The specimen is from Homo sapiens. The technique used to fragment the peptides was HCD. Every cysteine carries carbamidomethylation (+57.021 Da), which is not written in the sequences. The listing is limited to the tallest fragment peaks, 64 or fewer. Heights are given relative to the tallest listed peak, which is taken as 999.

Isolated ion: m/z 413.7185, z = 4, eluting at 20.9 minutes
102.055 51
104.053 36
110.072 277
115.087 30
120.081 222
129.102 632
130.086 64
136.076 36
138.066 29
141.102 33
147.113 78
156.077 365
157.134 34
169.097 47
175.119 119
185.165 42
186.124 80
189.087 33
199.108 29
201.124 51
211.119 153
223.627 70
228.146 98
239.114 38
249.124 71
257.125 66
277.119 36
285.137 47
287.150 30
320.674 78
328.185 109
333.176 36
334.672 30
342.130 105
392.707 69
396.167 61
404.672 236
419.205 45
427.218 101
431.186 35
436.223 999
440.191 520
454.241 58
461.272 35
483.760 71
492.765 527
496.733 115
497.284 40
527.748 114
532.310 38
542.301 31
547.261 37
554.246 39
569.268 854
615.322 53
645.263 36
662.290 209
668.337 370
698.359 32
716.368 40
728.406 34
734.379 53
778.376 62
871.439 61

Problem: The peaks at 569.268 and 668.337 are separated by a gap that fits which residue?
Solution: Peak-to-peak difference 99.069; matches valine (V), residue mass 99.068.

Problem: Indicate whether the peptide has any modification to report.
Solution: No modification to report.

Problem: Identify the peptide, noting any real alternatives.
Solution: ARPEDVISEGRGKTH
Probability: 99%
Could also be: none found

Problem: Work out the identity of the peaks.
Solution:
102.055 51 imm E
104.053 36 ?
110.072 277 imm H
115.087 30 ?
120.081 222 ?
129.102 632 ?
130.086 64 ?
136.076 36 ?
138.066 29 y1-H2O
141.102 33 ?
147.113 78 ?
156.077 365 y1
157.134 34 ?
169.097 47 ?
175.119 119 ?
185.165 42 ?
186.124 80 internal GK
189.087 33 ?
199.108 29 ?
201.124 51 internal IS
211.119 153 b2-NH3
223.627 70 ?
228.146 98 b2
239.114 38 y2-H2O
249.124 71 ?
257.125 66 y2
277.119 36 ?
285.137 47 b5^2
287.150 30 ?
320.674 78 ?
328.185 109 y6^2
333.176 36 ?
334.672 30 b6^2
342.130 105 internal PED
392.707 69 y7^2
396.167 61 ?
404.672 236 ?
419.205 45 ?
427.218 101 y8-H2O^2
431.186 35 ?
436.223 999 y8^2
440.191 520 ?
454.241 58 b4
461.272 35 ?
483.760 71 y9-H2O^2
492.765 527 y9^2
496.733 115 ?
497.284 40 ?
527.748 114 ?
532.310 38 ?
542.301 31 y10^2
547.261 37 ?
554.246 39 ?
569.268 854 b5
615.322 53 ?
645.263 36 ?
662.290 209 ?
668.337 370 b6
698.359 32 ?
716.368 40 ?
728.406 34 ?
734.379 53 ?
778.376 62 ?
871.439 61 y8